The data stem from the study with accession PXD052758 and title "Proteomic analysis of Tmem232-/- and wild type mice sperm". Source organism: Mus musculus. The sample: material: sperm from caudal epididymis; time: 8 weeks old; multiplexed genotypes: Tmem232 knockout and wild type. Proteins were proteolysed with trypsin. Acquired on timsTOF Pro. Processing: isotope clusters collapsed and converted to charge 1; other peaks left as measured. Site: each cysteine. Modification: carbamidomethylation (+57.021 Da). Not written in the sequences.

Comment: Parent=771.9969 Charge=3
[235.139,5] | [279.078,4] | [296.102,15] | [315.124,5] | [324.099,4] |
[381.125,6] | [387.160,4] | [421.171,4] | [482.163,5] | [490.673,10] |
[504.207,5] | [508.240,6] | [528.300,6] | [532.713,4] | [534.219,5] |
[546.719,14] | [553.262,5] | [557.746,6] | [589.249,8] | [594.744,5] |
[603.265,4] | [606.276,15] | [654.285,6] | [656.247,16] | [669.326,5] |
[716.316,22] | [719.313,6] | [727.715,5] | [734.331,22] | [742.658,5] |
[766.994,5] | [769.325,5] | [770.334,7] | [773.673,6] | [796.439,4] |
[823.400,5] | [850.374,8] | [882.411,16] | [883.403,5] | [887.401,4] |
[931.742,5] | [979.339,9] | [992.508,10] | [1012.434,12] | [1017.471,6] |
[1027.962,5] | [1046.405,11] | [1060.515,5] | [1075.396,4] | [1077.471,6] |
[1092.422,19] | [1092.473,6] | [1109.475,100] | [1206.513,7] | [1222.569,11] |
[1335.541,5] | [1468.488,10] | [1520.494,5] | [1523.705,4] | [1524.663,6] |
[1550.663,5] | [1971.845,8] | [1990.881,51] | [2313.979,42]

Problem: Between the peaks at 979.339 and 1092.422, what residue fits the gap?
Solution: Here the gap is 113.083, a match for leucine or isoleucine (L/I) with its residue mass of 113.084.

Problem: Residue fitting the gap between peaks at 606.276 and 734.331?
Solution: The observed gap, 128.055, agrees with the residue mass of glutamine (Q), 128.059.

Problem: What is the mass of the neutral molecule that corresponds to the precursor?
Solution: 2312.969 Da; that is (m/z − 1.00728) times 3.

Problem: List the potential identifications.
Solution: CYGCETHALLPYDQYMHR
Probability: 0.99

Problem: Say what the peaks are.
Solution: 606.276: y4, 734.331: y5, 1012.434: y7, 1109.475: y8, 1222.569: y9, 1990.881: y16, 1077.471: y17++, 324.099: b2, 381.125: b3, 979.339: b8, 1092.422: b9, 546.719: b9++, 603.265: b10++, 589.249: y4-NH3, 1092.473: y8-NH3, 296.102: a2, 2313.979: parent, 504.207: internal-PYDQ

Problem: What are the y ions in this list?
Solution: y4, y5, y7, y8, y9, y16 and y17.